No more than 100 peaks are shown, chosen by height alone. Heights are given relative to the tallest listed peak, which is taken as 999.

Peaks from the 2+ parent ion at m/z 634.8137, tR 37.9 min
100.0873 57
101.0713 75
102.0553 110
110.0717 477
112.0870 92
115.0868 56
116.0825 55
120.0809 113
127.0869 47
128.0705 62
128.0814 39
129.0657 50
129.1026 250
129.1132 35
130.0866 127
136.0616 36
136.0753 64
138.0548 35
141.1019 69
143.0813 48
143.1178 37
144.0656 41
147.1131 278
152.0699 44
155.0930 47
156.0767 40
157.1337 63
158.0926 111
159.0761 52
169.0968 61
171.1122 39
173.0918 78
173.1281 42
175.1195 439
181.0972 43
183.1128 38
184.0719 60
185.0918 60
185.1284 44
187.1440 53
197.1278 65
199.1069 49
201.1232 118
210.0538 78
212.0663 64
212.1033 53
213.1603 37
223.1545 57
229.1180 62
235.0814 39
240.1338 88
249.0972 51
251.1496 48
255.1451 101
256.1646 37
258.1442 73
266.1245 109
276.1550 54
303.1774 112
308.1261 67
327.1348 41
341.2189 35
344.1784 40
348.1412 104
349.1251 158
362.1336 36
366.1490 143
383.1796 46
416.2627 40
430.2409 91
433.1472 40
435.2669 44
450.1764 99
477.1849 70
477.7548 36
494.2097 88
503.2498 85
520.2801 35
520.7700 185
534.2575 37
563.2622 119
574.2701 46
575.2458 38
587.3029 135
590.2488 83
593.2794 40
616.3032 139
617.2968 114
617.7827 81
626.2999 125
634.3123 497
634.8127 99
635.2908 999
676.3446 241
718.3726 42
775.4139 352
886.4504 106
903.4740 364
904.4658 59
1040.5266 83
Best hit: NNHQVLIN(+0.98)C(+57.02)R (confidence 95%)
Precursor mass error: +2.9 ppm
Intensity explained: 37%
Backbone bonds with an ion: 7 of 9
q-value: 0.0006
Precursor neutral mass: 1267.613 Da
Order not shown by the fragments: N8-C9
Fragment annotation:
  101.0713 Imm-Q
  110.0717 Imm-H
  112.0870 Imm-R-NH3
  129.1132 Imm-R
  158.0926 y1-NH3
  175.1195 y1
  212.0663 b2-NH3
  341.2189 internal QVL
  348.1412 b3-H2O
  349.1251 b3-NH3
  366.1490 b3
  433.1472 y3-NH3
  450.1764 y3
  477.1849 b4-NH3
  494.2097 b4
  520.7700 y8++
  563.2622 y4
  593.2794 b5
  626.2999 precursor-NH3++
  634.8127 precursor++
  676.3446 y5
  775.4139 y6
  886.4504 y7-NH3
  903.4740 y7
  1040.5266 y8

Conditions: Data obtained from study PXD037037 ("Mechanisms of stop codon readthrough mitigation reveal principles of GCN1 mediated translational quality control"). Species in the dataset: Caenorhabditis elegans and Homo sapiens. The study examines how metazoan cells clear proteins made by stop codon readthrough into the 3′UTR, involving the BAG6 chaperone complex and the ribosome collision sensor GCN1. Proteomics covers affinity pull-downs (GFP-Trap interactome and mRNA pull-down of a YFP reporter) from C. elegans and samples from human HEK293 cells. The enzyme used for digestion was trypsin. Instrument: Q Exactive HF, HCD.